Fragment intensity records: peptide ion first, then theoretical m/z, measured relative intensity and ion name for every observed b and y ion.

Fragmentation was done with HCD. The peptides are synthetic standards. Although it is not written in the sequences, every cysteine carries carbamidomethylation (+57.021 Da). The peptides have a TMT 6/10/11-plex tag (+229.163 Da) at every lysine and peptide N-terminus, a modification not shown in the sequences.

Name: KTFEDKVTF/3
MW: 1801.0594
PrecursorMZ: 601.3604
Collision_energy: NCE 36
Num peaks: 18
166.086 61 y(1)
267.134 7 y(2)
294.218 13 b(1)++
344.742 11 b(2)++
418.276 7 b(3)++
482.797 19 b(4)++
540.310 100 b(5)++
587.428 6 b(1)
718.939 13 b(6)++
723.460 40 y(4)
768.474 3 b(7)++
835.544 3 b(3)
838.487 17 y(5)
964.587 3 b(4)
967.530 10 y(6)
1079.614 17 b(5)
1114.598 9 y(7)
1215.646 13 y(8)

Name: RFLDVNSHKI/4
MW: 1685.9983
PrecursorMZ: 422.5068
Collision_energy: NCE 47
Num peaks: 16
132.102 2 y(1)
193.639 10 b(1)++
267.173 5 b(2)++
313.713 1 y(3)++
323.716 5 b(3)++
381.229 100 b(4)++
386.271 12 b(1)
430.763 6 b(5)++
487.785 14 b(6)++
489.360 19 y(2)
533.340 1 b(2)
626.419 2 y(3)
646.424 2 b(3)
761.451 13 b(4)
860.519 1 b(5)
974.562 2 b(6)

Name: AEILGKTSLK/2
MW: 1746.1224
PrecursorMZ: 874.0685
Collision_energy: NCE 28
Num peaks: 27
301.207 27 b(1)
376.276 100 y(1)
430.250 89 b(2)
489.360 19 y(2)
517.852 7 y(5)++
535.852 8 b(6)++
543.334 68 b(3)
546.363 20 y(6)++
576.392 33 y(3)
586.376 6 b(7)++
602.905 20 y(7)++
629.892 13 b(8)++
656.418 50 b(4)
659.447 29 y(8)++
677.440 42 y(4)
686.434 13 b(9)++
713.440 15 b(5)
723.968 20 y(9)++
1034.697 17 y(5)
1070.697 31 b(6)
1091.719 75 y(6)
1171.745 30 b(7)
1204.803 52 y(7)
1258.777 17 b(8)
1317.887 29 y(8)
1371.861 27 b(9)
1446.930 22 y(9)

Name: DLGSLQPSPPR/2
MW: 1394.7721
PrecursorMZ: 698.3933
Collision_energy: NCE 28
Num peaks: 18
175.119 22 y(1)
272.172 6 y(2)
345.197 71 b(1)
369.224 34 y(3)
456.257 4 y(4)
458.281 22 b(2)
515.303 17 b(3)
553.309 43 y(5)
602.335 49 b(4)
681.368 13 y(6)
715.419 48 b(5)
794.452 11 y(7)
843.477 100 b(6)
881.484 10 y(8)
938.505 42 y(9)
940.530 4 b(7)
1027.562 35 b(8)
1051.589 79 y(10)

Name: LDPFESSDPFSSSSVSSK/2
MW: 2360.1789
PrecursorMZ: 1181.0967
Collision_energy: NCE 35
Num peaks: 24
343.254 18 b(1)
376.276 16 y(1)
458.281 100 b(2)
463.308 11 y(2)
550.340 23 y(3)
649.408 6 y(4)
702.402 6 b(4)
736.440 8 y(5)
823.472 6 y(6)
831.445 12 b(5)
910.504 8 y(7)
918.477 5 b(6)
997.536 10 y(8)
1005.509 5 b(7)
1120.536 47 b(8)
1144.605 4 y(9)
1241.657 63 y(10)
1356.684 5 y(11)
1364.657 3 b(10)
1443.716 5 y(12)
1451.689 2 b(11)
1530.749 8 y(13)
1659.791 2 y(14)
1903.912 11 y(16)

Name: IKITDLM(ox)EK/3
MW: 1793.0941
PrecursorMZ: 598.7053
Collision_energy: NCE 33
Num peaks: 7
376.276 10 y(1)
407.302 20 b(3)++
457.826 10 b(4)++
505.318 10 y(2)
515.339 100 b(5)++
571.881 20 b(6)++
765.438 20 y(4)

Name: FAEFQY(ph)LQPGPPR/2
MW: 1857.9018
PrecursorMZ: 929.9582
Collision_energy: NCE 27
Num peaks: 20
175.119 6 y(1)
369.224 26 y(3)
377.239 38 b(1)
426.246 6 y(4)
448.276 27 b(2)
523.299 100 y(5)
577.318 46 b(3)
651.357 12 y(6)
724.387 14 b(4)
764.441 8 y(7)
852.445 18 b(5)
1007.471 10 y(8)
1095.475 10 b(6)
1135.530 4 y(9)
1208.559 10 b(7)
1282.598 21 y(10)
1336.618 44 b(8)
1411.641 7 y(11)
1482.678 14 y(12)
1490.692 5 b(10)

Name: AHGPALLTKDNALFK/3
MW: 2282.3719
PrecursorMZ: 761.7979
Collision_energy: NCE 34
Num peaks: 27
301.207 100 b(1)
332.192 14 b(5)++
376.276 99 y(1)
438.266 61 b(2)
495.288 49 b(3)
523.344 52 y(2)
636.428 25 y(3)
647.400 10 y(7)++
663.378 24 b(5)
697.924 15 y(8)++
707.465 19 y(4)
731.943 29 b(10)++
754.466 14 y(9)++
776.462 24 b(6)
788.964 15 b(11)++
811.008 16 y(10)++
821.508 39 y(5)
824.483 18 b(12)++
846.527 9 y(11)++
881.025 15 b(13)++
889.546 18 b(7)
895.053 30 y(12)++
923.564 41 y(13)++
936.535 26 y(6)
992.093 24 y(14)++
1293.793 15 y(7)
1394.841 12 y(8)

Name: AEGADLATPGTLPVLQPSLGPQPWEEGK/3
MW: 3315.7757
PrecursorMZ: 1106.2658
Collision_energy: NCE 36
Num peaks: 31
301.207 3 b(1)
376.276 5 y(1)
430.250 6 b(2)
433.297 17 y(2)
487.271 2 b(3)
487.761 7 y(6)++
558.308 5 b(4)
562.340 16 y(3)
600.317 2 y(8)++
628.827 2 y(9)++
673.335 46 b(5)
685.369 2 y(10)++
691.382 16 y(4)
777.412 10 y(12)++
786.419 30 b(6)
857.457 56 b(7)
877.462 7 y(5)
958.504 100 b(8)
974.514 82 y(6)
1102.573 3 y(7)
1112.578 5 b(10)
1199.626 21 y(8)
1213.626 16 b(11)
1256.647 34 y(9)
1326.710 22 b(12)
1369.731 6 y(10)
1456.763 6 y(11)
1522.831 3 b(14)
1553.816 42 y(12)
1635.916 2 b(15)
1763.974 1 b(16)